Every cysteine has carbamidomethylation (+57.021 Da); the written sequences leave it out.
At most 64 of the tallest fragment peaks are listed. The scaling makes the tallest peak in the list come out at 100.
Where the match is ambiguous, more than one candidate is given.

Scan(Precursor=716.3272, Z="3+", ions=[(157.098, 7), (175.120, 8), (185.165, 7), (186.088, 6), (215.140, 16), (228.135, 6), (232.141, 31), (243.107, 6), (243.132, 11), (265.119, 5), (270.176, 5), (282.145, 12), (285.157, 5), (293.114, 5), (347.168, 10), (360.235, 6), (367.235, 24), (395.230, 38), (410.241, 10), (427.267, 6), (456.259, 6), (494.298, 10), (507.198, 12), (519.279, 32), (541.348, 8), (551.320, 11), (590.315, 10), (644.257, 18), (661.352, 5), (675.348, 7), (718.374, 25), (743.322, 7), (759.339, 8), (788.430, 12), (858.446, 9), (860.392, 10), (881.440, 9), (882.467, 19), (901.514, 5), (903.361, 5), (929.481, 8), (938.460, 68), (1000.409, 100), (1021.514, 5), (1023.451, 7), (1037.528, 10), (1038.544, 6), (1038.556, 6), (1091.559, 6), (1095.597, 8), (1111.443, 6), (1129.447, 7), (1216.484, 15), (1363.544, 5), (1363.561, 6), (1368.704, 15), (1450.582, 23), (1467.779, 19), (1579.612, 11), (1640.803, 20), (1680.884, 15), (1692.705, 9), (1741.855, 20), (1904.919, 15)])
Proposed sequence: VGQGLLESFSEPCVHCN[Deamidated]GR (very high, 99%)
Calculated mass: 2145.9572 Da
Backbone bonds with an ion: 16 of 18
Organism: Streptomyces rimosus
Measured neutral mass: 2145.960 Da
Order taken from the database: V1-G2, G4-L5
Annotation: {"157.098": "b2", "175.120": "y1", "232.141": "y2", "243.107": "internal GQG", "285.157": "b3", "347.168": "y3", "507.198": "y4", "551.320": "b6-NH3", "644.257": "y5", "743.322": "y6", "903.361": "y7", "1000.409": "y8", "1111.443": "y9-H2O", "1129.447": "y9", "1216.484": "y10", "1363.544": "y11", "1450.582": "y12", "1579.612": "y13", "1692.705": "y14"}

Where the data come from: The analysed material came from Streptomyces rimosus subsp. rimosus. The sample: material: cells. Enzyme used for proteolysis: trypsin. Instrument = Q Exactive HF. Fragment peaks have been charge-reduced to 1+ wherever their charge could be determined.